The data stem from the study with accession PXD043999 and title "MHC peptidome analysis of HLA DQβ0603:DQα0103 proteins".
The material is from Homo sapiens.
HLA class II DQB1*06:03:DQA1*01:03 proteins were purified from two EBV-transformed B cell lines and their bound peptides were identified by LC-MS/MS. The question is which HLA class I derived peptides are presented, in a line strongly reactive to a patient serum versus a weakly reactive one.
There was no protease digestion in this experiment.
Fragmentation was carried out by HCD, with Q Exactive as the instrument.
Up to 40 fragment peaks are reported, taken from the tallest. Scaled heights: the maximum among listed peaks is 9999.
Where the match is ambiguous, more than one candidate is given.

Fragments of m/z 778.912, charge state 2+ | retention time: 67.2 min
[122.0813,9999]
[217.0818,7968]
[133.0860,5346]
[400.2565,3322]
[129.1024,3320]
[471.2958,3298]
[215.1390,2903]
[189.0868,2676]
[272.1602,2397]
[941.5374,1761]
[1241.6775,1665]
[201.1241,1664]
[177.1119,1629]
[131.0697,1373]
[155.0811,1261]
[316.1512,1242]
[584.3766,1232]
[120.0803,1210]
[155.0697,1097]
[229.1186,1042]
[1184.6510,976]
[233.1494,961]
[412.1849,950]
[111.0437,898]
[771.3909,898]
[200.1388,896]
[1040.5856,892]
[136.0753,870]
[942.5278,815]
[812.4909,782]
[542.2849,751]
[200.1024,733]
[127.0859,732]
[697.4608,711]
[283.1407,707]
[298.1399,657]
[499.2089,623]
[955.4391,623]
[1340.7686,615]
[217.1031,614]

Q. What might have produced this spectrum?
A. {"SEVGGSVEDLIAKGPV": "99%"}

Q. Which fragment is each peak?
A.
ion	m/z
int. GP-CO	127.0859
int. GP	155.0811
a2	189.0868
int. AK	200.1388
int. EV-CO	201.1241
y2	215.1390
b2	217.0818
int. EV	229.1186
y3	272.1602
b3-H2O	298.1399
b3	316.1512
y4	400.2565
b5-H2O	412.1849
y5	471.2958
b6-H2O	499.2089
y6	584.3766
y7	697.4608
y8	812.4909
y9	941.5374
b10-H2O	955.4391
y12	1184.6510
y13	1241.6775

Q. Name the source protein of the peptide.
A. Cathepsin D (CTSD, P07339), residues 37 to 52.